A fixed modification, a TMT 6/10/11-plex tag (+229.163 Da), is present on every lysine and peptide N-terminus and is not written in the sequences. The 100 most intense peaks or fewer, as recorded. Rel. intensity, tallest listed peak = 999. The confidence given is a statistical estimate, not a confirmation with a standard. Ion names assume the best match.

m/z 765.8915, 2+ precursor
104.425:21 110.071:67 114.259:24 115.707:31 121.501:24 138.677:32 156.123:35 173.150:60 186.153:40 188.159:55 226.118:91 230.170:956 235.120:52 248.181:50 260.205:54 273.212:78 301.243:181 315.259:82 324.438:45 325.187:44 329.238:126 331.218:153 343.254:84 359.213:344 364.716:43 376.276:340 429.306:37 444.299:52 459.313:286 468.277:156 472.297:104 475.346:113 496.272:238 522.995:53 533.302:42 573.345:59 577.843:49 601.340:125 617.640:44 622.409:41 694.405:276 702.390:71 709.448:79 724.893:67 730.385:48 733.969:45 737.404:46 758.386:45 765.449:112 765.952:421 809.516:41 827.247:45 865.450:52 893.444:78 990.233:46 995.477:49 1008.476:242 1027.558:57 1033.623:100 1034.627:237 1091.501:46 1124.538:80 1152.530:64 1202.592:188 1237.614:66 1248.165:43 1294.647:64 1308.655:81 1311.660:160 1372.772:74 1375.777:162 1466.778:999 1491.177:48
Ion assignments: 230.170 -> whole tag, 315.259 -> a1, 343.254 -> b1, 376.276 -> y1, 444.299 -> a2, 459.313 -> y2-CH4SO, 472.297 -> b2, 573.345 -> a3, 601.340 -> b3, 702.390 -> a4, 730.385 -> b4, 737.404 -> y4-CH4SO, 865.450 -> a5, 893.444 -> b5, 1008.476 -> b6, 1124.538 -> y7-CH4SO
Best candidate: LEEEYDM[+15.9949]K
Certainty: 90%
Alternatives: none
Chemical formula: C61[13C]8H109N11[15N]2O23S; Calculated mass: 1529.7689 Da; Bonds covered: 7 of 7; Species: Canis lupus

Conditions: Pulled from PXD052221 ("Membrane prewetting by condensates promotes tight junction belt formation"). Sample organism: Canis lupus familiaris. Proteins were subjected to digestion with trypsin. The experiment used Orbitrap Fusion Lumos as its mass spectrometer.